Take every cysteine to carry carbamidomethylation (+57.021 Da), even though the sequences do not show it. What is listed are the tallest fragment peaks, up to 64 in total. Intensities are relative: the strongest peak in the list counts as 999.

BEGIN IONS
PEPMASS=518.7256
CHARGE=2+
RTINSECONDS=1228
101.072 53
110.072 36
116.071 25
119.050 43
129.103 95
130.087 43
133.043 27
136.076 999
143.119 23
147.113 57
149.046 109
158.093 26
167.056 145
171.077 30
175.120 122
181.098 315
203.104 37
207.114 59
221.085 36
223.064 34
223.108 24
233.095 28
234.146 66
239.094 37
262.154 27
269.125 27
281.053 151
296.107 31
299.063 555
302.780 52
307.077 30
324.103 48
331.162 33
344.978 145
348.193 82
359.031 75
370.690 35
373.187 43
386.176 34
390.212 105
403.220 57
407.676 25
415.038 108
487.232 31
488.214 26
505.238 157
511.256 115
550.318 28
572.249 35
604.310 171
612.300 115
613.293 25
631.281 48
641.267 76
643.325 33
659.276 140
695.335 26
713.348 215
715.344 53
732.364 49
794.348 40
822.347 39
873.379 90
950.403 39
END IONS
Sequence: YCTTYNSK, high
Modifications: only the fixed ones
Chemical formula: C44H65N11O16S
Matched intensity: 36%
Cleavages seen: 7 of 7
Measured neutral mass: 1035.437 Da
Peak identities: [(129.103, "y1-H2O"), (130.087, "y1-NH3"), (133.043, "immonium C(cam)"), (136.076, "immonium Y"), (147.113, "y1"), (234.146, "y2"), (296.107, "a2"), (324.103, "b2"), (331.162, "y3-NH3"), (348.193, "y3"), (511.256, "y4"), (612.300, "y5"), (695.335, "y6-H2O"), (713.348, "y6"), (873.379, "y7")]
Further peaks fit a co-eluting peptide: NRDEGSYQVDQSR (3+), giving y1 175.120, y2 262.154, y3 390.212, y4 505.238, y5 604.310, b6 659.276, y6 732.364, b7 822.347, b8 950.403

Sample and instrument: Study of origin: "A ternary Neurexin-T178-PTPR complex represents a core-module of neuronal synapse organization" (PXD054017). The study's record names Mus musculus and Rattus norvegicus. enzyme=trypsin. Method used for fragmentation: HCD.